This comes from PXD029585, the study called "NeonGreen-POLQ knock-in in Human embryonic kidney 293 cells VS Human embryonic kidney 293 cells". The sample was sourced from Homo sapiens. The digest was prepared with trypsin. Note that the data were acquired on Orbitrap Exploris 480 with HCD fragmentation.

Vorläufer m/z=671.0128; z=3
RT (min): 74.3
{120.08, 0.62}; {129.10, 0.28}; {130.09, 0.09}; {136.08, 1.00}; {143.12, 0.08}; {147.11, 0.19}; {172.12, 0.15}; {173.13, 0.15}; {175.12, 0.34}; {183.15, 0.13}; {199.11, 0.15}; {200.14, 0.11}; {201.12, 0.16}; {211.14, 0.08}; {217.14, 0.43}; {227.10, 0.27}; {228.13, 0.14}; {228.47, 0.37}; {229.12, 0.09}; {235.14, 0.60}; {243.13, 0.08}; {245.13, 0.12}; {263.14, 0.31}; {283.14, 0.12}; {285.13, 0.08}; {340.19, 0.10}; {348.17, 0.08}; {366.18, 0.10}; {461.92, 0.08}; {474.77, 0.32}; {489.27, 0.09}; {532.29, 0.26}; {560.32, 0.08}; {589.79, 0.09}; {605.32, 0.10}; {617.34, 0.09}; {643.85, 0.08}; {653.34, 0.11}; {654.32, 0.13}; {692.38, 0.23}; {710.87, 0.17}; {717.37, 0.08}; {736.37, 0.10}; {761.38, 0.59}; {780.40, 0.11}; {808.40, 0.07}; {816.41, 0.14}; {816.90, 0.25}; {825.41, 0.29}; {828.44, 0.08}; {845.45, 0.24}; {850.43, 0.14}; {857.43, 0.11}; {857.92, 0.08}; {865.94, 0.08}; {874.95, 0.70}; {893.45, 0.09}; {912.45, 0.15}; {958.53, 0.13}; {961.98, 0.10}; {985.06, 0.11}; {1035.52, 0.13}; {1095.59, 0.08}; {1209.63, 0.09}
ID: YVVQTLEDDFQQTLRR, confident
Mods: none
Molecular formula: C88H139N25O29
Theoretical neutral mass: 2010.0171 Da
Precursor error: -0.2 ppm
Intensity explained: 52%
Backbone bonds with an ion: 9 of 15
Protein: SUMO-interacting motif-containing protein 1 (SIMC1, Q8NDZ2)
Species: Homo sapiens
Residues the ladder does not order: Y1-V2, F10-R15
Peak assignments: 175.12 is y1+ +R, 474.77 is y7++, 532.29 is y8++ +D, 589.79 is y9++ +D, 654.32 is y10++ +E, 710.87 is y11++ +L, 761.38 is y12++ +T, 825.41 is y13++ +Q, 874.95 is y14++ +V, 263.14 is b2+ +YV, 816.90 is y13-NH3++, 865.94 is y14-H2O++, 245.13 is b2-H2O+, 816.41 is b7-NH3+, 235.14 is a2+, 200.14 is internal-VQ-CO, 228.13 is internal-VQ, 243.13 is internal-LE, 120.08 is imm(F), 136.08 is imm(Y)